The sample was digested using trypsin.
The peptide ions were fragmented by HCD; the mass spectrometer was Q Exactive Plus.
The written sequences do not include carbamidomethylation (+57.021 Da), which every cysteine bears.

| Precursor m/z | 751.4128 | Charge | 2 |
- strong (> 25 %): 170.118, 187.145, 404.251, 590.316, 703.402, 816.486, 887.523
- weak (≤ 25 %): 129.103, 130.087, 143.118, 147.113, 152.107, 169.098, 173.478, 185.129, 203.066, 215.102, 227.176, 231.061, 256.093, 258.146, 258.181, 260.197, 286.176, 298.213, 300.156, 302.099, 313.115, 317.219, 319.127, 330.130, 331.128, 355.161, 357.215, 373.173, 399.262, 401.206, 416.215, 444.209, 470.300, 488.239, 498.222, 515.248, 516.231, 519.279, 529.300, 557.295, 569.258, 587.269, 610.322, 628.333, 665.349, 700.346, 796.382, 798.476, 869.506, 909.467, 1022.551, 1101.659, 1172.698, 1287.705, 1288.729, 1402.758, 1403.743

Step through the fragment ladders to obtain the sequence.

The neutral mass is 1500.811 Da for the 2+ precursor at m/z 751.4128.

y ladder from the C-terminus, baseline water + proton = 19.018:
y1 147.113: +128.095 = K
y2 260.197: +113.084 = L/I
y3 317.219: +57.022 = G
y4 404.251: +87.032 = S
y5 519.279: +115.028 = D
y6 590.316: +71.037 = A
y7 703.402: +113.086 = L/I
y8 816.486: +113.084 = L/I
y9 887.523: +71.037 = A
y(n) 1101.659: +214.136 = a gap (could be L/I + T, in either order)
y(n) 1172.698: +71.039 = A
y(n) 1402.758: +230.060 = perhaps D + D
The gap from the last y ion to the whole peptide (MH+) is 99.06, which corresponds to V

b series, N-terminal end first, starting from the mass of a proton (1.007):
b2 215.102: +214.095 = a gap (could be D + V, in either order)
b3 330.130: +115.028 = D

The complement of y 1402.758 lies 115.03 from b 215.102: D

Combined: VDDA<214.136>ALLADSGLK. These steps give only the mass of each gap. Mass does not tell L from I, so L stands for either.

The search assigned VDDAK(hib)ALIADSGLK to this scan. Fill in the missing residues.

214.136 Da is K(hib), whose residues add up to 214.132.
Its calculated mass is 1500.804 Da, and the precursor gives 1500.811.

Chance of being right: 90%
Peaks accounted for: y1-H2O 129.10; y1-NH3 130.09; y1 147.11; int AL 185.13; int DS 203.07; b2 215.10; int LI 227.18; int DD 231.06; int SGL 258.15; int AK(hib)-CO 258.18; y2 260.20; int AK(hib) 286.18; int ALI 298.21; int IAD 300.16; int DDA 302.10; y3 317.22; b3 330.13; int ADSG 331.13; int AK(hib)A 357.22; int DSGL 373.17; int K(hib)AL 399.26; int DAK(hib) 401.21; y4 404.25; int AK(hib)AL 470.30; int DDAK(hib) 516.23; y5 519.28; y6 590.32; y7 703.40; y8-H2O 798.48; y8 816.49; y9-H2O 869.51; y9 887.52; y10 1101.66; y11 1172.70; y13 1402.76